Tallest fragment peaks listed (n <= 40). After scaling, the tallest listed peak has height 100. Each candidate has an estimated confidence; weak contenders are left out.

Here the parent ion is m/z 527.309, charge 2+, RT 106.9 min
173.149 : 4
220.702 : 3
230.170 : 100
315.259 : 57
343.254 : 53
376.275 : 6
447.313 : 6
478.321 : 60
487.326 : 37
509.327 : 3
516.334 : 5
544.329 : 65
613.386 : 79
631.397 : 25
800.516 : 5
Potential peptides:
  [TMT6plex]-TRHTGPR (confidence 0.35)
  none of these (confidence 0.65)
Neutral mass: 1052.603 Da
Marked peaks: 230.170: cleaved tag; 487.326: b2

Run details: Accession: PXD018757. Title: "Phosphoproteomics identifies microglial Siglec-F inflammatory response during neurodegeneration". The sample material stems from Mus musculus. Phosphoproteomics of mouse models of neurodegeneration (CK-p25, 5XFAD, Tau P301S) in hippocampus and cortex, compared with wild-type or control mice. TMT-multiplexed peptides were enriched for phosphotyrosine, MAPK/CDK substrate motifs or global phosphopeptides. Protease: trypsin. The technique used to fragment the peptides was HCD.